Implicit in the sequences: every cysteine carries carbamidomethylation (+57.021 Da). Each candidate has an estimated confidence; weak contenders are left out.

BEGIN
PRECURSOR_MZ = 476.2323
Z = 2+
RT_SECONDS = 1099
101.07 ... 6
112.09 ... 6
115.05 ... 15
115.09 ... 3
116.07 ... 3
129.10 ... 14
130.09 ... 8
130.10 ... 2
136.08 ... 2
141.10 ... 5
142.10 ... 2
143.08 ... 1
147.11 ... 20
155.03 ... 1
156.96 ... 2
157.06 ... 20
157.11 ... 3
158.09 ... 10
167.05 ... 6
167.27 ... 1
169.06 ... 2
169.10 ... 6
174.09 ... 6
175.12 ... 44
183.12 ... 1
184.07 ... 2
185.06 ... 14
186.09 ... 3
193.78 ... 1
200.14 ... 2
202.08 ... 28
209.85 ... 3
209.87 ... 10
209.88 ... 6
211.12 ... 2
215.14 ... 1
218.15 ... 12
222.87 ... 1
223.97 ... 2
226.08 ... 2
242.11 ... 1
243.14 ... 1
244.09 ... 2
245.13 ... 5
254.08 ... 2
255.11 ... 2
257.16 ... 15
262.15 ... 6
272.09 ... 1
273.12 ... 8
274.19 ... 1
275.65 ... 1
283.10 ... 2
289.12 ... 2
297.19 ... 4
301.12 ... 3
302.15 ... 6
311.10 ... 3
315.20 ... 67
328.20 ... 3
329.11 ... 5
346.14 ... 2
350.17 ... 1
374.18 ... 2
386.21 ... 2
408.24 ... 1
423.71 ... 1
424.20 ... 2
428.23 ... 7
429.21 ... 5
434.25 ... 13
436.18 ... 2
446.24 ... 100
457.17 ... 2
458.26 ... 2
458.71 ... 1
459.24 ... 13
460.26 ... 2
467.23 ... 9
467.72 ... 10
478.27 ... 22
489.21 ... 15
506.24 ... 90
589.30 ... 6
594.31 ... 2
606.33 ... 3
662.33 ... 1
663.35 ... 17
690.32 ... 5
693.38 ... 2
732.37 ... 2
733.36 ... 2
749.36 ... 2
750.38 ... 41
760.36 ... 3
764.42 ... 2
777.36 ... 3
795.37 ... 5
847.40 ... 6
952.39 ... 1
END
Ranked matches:
- SNSGQYPAK 0.99
Formula: C40H62N12O15
Theoretical neutral mass: 950.4458 Da
Bond coverage: 7 of 8
Precursor neutral mass: 950.450 Da
Stretches of unproven order: S1-N2
Fragment assignments:
immonium Q: 101.07
y1-H2O: 129.10
y1-NH3: 130.09
immonium Y: 136.08
y1: 147.11
a2: 174.09
b2-H2O: 184.07
b2-NH3: 185.06
y2-H2O: 200.14
b2: 202.08
y2: 218.15
internal SGQ-H2O: 255.11
b3-NH3: 272.09
internal SGQ: 273.12
b3: 289.12
y3-H2O: 297.19
y3: 315.20
b4-NH3: 329.11
b4: 346.14
y8-H2O²⁺: 423.71
y8-NH3²⁺: 424.20
internal SGQY: 436.18
b5-NH3: 457.17
y4-H2O: 460.26
precursor-H2O²⁺: 467.23
y4: 478.27
y5-NH3: 589.30
y5: 606.33
y6: 663.35
y7-H2O: 732.37
y7: 750.38
y8-NH3: 847.40

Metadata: Source organism: Homo sapiens. The sample: material: stimulated saliva; extract: LysC and trypsin digest; method: nano-LC C18 reversed phase, Q Exactive HF, top12 DDA HCD. Cleaved with trypsin. The peptide ions were fragmented by HCD.